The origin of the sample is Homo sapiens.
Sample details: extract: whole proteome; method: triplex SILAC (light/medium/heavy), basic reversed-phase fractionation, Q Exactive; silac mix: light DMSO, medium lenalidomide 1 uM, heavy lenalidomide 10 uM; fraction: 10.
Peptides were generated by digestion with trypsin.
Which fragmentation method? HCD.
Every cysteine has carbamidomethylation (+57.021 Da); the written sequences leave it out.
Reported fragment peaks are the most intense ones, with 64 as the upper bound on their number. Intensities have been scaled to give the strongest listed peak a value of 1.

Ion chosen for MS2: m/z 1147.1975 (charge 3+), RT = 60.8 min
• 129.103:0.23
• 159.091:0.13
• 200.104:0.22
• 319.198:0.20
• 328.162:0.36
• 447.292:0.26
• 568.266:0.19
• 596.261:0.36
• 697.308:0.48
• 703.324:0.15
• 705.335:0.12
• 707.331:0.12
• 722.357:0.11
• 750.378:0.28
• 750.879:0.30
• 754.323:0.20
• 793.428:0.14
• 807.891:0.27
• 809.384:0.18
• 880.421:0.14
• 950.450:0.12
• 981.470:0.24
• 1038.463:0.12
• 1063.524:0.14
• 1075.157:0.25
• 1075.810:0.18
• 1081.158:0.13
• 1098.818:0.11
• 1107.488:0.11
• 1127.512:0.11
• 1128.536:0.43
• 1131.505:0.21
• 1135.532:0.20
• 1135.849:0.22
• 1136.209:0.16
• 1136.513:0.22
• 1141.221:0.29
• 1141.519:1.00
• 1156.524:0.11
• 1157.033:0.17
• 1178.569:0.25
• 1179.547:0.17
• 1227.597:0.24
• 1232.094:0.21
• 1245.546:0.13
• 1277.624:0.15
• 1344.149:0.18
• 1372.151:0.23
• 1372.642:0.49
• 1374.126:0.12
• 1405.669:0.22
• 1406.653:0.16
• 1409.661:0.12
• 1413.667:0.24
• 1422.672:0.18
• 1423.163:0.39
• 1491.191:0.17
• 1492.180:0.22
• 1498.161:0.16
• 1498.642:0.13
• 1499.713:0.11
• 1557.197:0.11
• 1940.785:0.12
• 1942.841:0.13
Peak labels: 129.103 -> y1-H2O+, 159.091 -> immonium W, 200.104 -> b2+, 319.198 -> y3+, 328.162 -> b3+, 447.292 -> y4+, 568.266 -> a5+, 596.261 -> b5+, 697.308 -> b6+, 705.335 -> y6-NH3+, 722.357 -> y6+, 750.378 -> y14++, 750.879 -> y14++ isotope, 754.323 -> b7+, 807.891 -> y15++, 809.384 -> y7+, 880.421 -> y8+, 950.450 -> b9+, 981.470 -> y9+, 1063.524 -> b10+, 1128.536 -> y10+, 1131.505 -> y20++, 1141.519 -> prec-NH3+++, 1156.524 -> b21++, 1157.033 -> b21++ isotope, 1178.569 -> b11+, 1227.597 -> y11+, 1245.546 -> y22++, 1277.624 -> b12+, 1372.151 -> y25++, 1372.642 -> y25++ isotope, 1413.667 -> y26-H2O++, 1422.672 -> y26++, 1423.163 -> y26++ isotope, 1491.191 -> y27++
Matches:
#1 AQQMHTGPVLDVCWSDDGSKVFTASCDKTAK | almost certain, 99%
Modifications: only the fixed ones
Monoisotopic mass: 3438.5643 Da
Backbone bonds with an ion: 20 of 30
Measured neutral mass: 3438.571 Da